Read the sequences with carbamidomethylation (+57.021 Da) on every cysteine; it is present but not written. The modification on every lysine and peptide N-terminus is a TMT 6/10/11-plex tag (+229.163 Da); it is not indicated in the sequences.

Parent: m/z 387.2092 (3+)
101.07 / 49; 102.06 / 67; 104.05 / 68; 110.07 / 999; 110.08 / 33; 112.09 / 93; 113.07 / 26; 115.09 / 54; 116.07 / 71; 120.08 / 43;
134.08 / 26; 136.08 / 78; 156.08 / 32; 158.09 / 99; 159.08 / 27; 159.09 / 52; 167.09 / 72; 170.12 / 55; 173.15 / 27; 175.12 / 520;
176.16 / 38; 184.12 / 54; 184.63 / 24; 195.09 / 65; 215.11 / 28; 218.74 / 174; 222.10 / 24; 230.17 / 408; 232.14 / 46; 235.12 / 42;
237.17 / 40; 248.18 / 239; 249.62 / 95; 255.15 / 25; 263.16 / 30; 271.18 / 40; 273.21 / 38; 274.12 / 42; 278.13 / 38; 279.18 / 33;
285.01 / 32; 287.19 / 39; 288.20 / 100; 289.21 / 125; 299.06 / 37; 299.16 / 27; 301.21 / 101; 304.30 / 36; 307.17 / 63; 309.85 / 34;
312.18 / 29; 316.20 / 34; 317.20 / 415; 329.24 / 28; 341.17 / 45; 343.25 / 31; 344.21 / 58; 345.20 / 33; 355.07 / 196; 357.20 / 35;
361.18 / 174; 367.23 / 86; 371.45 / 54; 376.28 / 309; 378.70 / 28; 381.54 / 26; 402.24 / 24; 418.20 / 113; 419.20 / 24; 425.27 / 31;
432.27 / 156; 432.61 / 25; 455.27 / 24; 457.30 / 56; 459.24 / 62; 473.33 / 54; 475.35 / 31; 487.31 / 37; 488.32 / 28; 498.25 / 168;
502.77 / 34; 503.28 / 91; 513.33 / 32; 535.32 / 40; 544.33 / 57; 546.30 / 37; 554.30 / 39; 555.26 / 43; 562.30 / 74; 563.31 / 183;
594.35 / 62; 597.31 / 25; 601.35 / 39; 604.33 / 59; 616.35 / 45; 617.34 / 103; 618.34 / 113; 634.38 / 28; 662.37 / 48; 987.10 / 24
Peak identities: y1 +R 175.12 | y3 +GE 361.18 | y4 +H 498.25 | y4^2 249.62 | y5 +V 597.31 | y5^2 299.16 | b2 +TT 432.27 | b3 +M 563.31 | b4 +V 662.37 | y1-NH3 158.09 | a3 535.32 | a4 634.38 | imm(E) 102.06 | imm(M) 104.05 | imm(H) 110.07 | imm(R-NH3) 112.09 | intact tag 230.17
Possible identities: {"TTMVHGER": "highly likely, 95%"}
Chemical formula: C45[13C]4H83N14[15N]O15S
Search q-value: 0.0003
Neutral mass: 1158.606 Da
Order not shown by the fragments: T1-T2, G6-E7

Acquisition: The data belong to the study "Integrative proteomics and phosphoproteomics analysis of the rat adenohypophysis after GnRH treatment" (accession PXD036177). The sample derives from Rattus norvegicus. Experimental condition: material: adenohypophysis; multiplexed conditions: negative control and GnRH (gonadorelin) treated. Enzyme used for proteolysis: trypsin. Mass spectrometer: Q Exactive HF. Fragmentation method: HCD.